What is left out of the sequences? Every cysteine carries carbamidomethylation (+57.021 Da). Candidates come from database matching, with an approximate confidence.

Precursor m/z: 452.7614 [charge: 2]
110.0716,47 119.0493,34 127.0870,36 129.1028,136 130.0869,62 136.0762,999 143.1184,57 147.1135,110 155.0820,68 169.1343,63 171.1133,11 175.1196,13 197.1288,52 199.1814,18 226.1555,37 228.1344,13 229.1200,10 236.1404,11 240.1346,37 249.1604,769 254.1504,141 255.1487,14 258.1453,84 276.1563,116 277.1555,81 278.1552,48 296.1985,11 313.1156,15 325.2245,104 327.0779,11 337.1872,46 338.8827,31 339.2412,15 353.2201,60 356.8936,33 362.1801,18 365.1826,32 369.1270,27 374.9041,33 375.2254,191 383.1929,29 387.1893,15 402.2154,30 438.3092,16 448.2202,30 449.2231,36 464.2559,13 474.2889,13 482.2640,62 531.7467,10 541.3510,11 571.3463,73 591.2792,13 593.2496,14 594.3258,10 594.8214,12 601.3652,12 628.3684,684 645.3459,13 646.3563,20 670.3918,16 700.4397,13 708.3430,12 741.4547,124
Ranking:
1. YLGPVVEK | 99%
Modifications: none; Molecular formula: C43H69N9O12; Explained intensity: 79%; Protein: WD repeat and coiled-coil-containing protein (WDCP, Q9H6R7); Protein positions: 610-617; Species: Homo sapiens
What each peak is: 147.11 [y1+] | 276.16 [y2+] | 375.23 [y3+] | 474.29 [y4+] | 571.35 [y5+] | 628.37 [y6+] | 741.45 [y7+] | 277.16 [b2+] | 129.10 [y1-H2O+] | 130.09 [y1-NH3+] | 258.15 [y2-H2O+] | 249.16 [a2+] | 127.09 [internal GP-CO] | 143.12 [internal LG-CO] | 155.08 [internal GP] | 169.13 [internal PV-CO] | 171.11 [internal LG] | 197.13 [internal PV] | 229.12 [internal VE] | 254.15 [internal GPV] | 296.20 [internal PVV] | 353.22 [internal GPVV] | 136.08 [imm. Y]

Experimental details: The sample material stems from Homo sapiens. Fragmentation: HCD.